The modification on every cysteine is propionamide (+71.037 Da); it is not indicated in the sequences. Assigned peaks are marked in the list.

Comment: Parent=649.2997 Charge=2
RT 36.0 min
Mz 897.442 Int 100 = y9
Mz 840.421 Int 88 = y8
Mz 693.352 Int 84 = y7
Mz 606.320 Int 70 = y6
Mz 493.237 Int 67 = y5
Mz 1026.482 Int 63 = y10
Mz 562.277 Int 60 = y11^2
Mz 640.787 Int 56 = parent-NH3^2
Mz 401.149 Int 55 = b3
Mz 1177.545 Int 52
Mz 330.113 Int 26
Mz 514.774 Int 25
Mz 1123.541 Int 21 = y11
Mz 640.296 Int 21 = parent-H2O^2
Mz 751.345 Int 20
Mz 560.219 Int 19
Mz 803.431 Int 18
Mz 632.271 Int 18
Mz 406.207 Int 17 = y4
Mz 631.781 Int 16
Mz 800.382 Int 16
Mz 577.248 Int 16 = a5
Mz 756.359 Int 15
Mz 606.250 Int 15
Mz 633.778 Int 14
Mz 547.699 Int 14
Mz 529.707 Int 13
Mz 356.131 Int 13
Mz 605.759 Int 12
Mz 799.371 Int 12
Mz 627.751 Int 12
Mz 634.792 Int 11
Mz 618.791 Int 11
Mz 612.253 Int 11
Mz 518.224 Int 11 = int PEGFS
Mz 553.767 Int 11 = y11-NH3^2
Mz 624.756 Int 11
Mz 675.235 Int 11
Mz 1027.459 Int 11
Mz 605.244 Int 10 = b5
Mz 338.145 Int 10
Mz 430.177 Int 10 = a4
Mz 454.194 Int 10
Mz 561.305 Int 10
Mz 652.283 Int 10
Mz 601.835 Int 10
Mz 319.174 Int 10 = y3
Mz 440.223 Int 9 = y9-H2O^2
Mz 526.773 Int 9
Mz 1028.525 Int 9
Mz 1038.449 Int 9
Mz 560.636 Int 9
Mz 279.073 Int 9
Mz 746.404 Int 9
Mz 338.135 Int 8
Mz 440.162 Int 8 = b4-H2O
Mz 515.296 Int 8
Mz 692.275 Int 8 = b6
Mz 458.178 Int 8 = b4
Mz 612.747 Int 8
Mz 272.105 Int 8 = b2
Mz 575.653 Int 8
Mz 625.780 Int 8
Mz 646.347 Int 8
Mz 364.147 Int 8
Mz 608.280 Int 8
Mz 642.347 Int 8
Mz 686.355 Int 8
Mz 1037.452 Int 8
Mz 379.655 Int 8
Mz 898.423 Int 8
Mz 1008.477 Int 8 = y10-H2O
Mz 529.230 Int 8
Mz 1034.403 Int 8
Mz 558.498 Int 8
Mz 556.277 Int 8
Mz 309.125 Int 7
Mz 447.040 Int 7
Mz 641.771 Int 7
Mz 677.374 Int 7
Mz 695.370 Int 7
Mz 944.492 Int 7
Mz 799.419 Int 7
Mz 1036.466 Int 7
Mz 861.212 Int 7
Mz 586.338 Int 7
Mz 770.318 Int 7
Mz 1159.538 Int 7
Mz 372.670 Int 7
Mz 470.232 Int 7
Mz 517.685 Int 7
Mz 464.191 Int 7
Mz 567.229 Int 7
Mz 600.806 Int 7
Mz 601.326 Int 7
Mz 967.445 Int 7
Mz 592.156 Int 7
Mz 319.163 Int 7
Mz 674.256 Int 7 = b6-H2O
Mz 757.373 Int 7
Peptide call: CPEGFSLSSSGR
Estimated confidence: 0.99
Calculated monoisotopic mass: 1296.5769 Da; Error: +6.2 ppm; Intensity explained: 51%; Observed mass: 1296.585 Da; Stretches of unproven order: S10-R12

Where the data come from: Source organism: Homo sapiens. The sample: material: cerebral cortex; clinical group: Alzheimer disease; extract: sarkosyl-insoluble fraction. The protein sample was treated with trypsin for digestion. Spectra were acquired on timsTOF Pro.